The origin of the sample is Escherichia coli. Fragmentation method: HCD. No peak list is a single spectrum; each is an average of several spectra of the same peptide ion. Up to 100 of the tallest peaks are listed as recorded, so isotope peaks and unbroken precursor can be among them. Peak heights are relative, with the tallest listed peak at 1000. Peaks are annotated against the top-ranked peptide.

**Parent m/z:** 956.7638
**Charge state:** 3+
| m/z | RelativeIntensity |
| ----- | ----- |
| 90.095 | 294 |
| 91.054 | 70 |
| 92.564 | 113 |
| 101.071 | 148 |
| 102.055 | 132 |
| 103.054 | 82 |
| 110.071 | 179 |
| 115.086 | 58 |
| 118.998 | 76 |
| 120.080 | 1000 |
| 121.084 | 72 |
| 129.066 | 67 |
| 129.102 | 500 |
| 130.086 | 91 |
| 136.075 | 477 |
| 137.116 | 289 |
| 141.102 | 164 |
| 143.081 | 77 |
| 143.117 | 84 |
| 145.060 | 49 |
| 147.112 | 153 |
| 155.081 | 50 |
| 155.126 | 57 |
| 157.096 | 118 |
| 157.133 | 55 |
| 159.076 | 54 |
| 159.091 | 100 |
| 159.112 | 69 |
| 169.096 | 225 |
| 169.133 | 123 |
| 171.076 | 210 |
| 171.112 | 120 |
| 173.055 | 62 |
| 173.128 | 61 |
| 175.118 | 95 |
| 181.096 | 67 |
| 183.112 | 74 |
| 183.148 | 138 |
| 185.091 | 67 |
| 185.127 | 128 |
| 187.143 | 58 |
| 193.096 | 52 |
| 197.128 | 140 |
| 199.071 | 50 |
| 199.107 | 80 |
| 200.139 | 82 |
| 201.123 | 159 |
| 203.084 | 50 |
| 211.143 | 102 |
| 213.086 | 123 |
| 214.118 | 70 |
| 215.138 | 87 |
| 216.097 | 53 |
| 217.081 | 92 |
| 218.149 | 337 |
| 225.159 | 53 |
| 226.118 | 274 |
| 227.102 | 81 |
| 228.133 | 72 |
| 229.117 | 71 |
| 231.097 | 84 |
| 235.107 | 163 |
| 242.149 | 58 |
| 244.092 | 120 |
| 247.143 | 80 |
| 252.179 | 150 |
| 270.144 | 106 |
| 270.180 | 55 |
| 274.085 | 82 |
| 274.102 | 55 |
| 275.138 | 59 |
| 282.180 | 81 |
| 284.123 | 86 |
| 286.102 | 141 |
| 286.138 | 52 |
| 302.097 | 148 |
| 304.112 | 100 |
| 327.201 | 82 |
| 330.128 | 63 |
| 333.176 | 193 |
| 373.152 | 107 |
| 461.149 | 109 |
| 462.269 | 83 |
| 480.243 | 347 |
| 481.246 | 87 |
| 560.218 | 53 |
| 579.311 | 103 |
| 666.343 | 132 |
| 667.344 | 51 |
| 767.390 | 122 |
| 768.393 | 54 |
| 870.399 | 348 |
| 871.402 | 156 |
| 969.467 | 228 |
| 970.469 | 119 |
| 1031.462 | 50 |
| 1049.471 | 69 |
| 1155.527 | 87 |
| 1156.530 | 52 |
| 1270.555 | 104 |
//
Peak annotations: y1 at 147.112; y2 at 218.149; y3 at 333.176; y4 at 480.243; y5 at 579.311; y6 at 666.343; y7 at 767.390; y8 at 870.399; y9 at 969.467; y11 at 1155.527; y12 at 1270.555; b2 at 157.096; b3 at 270.180; b4 at 327.201; b10 at 1049.471; y1-NH3 at 130.086; y2-H2O at 200.139; y2-NH3 at 201.123; b10-H2O at 1031.462; a2 at 129.102; int. LG-CO at 143.117; int. N(+0.98)G-CO at 145.060; int. LG at 171.112; int. N(+0.98)G at 173.055; int. TD-H2O at 199.071; int. VC at 203.084; int. TE-H2O at 213.086; int. TD at 217.081; int. EV at 229.117; int. TE at 231.097; int. VF at 247.143; int. STD-H2O at 286.102; int. GEV at 286.138; int. N(+0.98)GE at 302.097; int. STD at 304.112; int. DDV at 330.128; int. TEDD at 461.149; imm E at 102.055; imm F at 120.080; imm Y at 136.075; imm F isotope at 121.084; y4 isotope at 481.246; y6 isotope at 667.344; y7 isotope at 768.393; y8 isotope at 871.402; y9 isotope at 970.469; y11 isotope at 1156.530
Peptide call: GVLGYTEDDVVSTDFN(+0.98)GEVCTSVFDAK
Estimated confidence: 99%
Modified residues: deamidation on N16
Molecular formula: C124H186N28O48S
Matched intensity: 56%
Cleavages seen: 15 of 26
Protein: Glyceraldehyde-3-phosphate dehydrogenase A (gapA, P0A9B2)
Protein positions: 270-296
Protein's organism: Escherichia coli
Residues the ladder does not order: G1-V2, Y5-V10, V11-F15, G17-E18